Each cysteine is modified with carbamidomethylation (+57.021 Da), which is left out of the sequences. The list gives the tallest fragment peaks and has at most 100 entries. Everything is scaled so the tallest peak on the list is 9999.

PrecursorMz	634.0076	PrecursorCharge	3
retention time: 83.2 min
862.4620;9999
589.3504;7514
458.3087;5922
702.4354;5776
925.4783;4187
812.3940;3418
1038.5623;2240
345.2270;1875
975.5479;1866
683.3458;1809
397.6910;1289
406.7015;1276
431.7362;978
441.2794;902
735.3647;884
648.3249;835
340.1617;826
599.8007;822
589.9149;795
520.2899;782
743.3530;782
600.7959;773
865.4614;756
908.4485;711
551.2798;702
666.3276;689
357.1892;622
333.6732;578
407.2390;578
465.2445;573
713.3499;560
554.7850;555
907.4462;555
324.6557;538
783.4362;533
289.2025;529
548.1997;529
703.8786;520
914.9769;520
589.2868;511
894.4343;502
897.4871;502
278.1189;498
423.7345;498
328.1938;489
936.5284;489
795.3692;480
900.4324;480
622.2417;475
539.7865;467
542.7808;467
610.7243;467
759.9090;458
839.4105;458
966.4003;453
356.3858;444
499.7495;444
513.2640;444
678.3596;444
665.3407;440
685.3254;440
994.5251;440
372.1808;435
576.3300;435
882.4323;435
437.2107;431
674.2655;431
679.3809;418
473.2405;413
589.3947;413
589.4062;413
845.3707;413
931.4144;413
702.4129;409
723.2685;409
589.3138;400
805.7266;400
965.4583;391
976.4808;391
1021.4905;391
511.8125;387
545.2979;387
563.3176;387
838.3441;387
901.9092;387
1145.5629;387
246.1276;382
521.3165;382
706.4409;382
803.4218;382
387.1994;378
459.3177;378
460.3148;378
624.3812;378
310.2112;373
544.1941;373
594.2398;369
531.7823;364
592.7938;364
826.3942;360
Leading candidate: KNNPQTELLCLMLGIR
Posterior probability: 0.99
Runners-up: none close
PTMs: only the fixed ones | Molecular formula: C81H142N24O24S2 | Precursor error: -3.2 ppm | Matched intensity: 61% | Bond coverage: 9 of 15 | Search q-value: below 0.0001 | Precursor neutral mass: 1899.001 Da
What each peak is:
ion	m/z
y3	345.2270
y4	458.3087
y5	589.3504
y6	702.4354
y7	862.4620
y7++	431.7362
y8	975.5479
b3	357.1892
b6	683.3458
b7	812.3940
b7++	406.7015
b8	925.4783
b9	1038.5623
b10++	599.8007
y3-NH3	328.1938
y4-NH3	441.2794
b3-NH3	340.1617
b4-NH3	437.2107
b6-H2O	665.3407
b6-NH3	666.3276
b7-NH3	795.3692
b7-H2O++	397.6910
b8-NH3	908.4485
b12-NH3++	713.3499
a8	897.4871

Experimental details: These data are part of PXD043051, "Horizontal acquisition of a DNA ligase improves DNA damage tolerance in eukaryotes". organism=Adineta vaga. Experimental condition: material: whole animal soluble protein extract. Cleavage enzyme: trypsin. The data come from timsTOF Pro.